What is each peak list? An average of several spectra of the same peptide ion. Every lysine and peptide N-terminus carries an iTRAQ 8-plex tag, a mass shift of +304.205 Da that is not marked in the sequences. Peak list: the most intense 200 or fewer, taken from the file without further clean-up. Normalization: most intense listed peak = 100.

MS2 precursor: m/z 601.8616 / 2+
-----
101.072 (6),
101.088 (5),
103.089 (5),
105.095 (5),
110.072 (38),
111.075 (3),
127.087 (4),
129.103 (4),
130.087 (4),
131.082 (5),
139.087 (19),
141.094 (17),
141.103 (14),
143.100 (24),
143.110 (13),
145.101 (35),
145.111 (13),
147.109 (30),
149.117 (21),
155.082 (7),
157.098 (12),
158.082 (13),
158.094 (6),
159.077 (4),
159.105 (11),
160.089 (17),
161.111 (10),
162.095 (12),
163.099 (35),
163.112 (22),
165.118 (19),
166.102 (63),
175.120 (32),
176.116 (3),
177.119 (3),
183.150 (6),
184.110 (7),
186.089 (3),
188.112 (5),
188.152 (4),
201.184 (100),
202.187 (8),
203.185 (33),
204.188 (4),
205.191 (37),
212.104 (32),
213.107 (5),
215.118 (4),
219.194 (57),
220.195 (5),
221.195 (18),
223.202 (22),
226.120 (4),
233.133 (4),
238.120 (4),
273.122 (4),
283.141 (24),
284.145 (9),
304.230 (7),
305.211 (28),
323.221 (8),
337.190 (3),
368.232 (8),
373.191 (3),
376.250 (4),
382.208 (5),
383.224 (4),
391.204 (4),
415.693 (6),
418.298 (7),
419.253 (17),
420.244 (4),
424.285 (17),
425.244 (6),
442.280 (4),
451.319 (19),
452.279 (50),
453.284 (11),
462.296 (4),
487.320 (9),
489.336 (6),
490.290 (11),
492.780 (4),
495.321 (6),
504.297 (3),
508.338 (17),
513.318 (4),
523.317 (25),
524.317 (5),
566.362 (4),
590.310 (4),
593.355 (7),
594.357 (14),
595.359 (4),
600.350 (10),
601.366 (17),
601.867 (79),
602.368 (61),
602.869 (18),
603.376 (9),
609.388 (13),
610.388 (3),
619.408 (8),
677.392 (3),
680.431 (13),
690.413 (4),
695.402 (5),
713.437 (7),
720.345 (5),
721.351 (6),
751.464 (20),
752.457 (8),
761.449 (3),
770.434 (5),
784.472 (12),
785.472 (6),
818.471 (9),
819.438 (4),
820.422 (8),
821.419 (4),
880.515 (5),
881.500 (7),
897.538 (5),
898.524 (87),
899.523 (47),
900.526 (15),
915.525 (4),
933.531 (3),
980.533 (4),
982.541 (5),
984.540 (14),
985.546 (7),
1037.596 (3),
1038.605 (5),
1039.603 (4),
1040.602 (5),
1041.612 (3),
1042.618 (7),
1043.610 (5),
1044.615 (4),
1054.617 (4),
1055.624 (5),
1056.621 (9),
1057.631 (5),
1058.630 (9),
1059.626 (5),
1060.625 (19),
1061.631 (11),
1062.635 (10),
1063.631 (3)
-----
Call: NAISAGPIR
Posterior probability: 0.99
Other contenders: none found
Chemical formula: C45[13C]7H91N16[15N]O15
Intensity explained: 17%
Bonds covered: 7 of 8
Protein: Enoyl-[acyl-carrier-protein] reductase [NADH] FabI (fabI, P0AEK4)
Location: 185-193
Taxon: Escherichia coli
Explained peaks:
  158.09 y1-NH3
  175.12 y1
  305.21 intact tag
  368.23 y3-NH3
  419.25 b1
  442.28 y4
  462.30 a2
  490.29 b2
  513.32 y5
  593.36 parent-NH3^2+
  601.87 parent^2+
  602.37 parent^2+ iso1
  602.87 parent^2+ iso2
  603.38 parent^2+ iso3
  690.41 b4
  713.44 y7
  761.45 b5
  784.47 y8
  785.47 y8 iso1
  818.47 b6
  915.53 b7

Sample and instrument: Taxon: Escherichia coli. Ion dissociation was performed by HCD.